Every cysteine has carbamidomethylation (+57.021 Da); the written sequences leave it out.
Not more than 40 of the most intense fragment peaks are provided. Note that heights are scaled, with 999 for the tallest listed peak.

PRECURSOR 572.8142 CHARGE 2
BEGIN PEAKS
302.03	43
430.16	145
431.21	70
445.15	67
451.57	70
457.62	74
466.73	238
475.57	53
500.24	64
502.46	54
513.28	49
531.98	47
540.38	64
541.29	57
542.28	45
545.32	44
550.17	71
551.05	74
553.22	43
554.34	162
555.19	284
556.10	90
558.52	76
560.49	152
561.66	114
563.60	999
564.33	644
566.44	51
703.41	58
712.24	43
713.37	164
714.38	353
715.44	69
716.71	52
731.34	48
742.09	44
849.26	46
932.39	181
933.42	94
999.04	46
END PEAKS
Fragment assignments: 466.73: y9²⁺, 553.22: b5-H2O, 554.34: b5-NH3, 563.60: precursor-H2O²⁺, 703.41: y7, 713.37: a7, 932.39: y9, 933.42: y9 M+1
Peptide call: VLTQEVADAAK (60%)
Neutral mass: 1143.614 Da

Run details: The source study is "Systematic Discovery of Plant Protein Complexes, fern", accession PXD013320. Origin (species): Ceratopteris richardii. Experimental condition: run type: fraction series; material: frond extract; extract: native extract, size exclusion chromatography. The sample was digested using trypsin. The instrument in this experiment was Orbitrap Fusion. Fragments were measured at unit resolution, so match them within 0.5 m/z.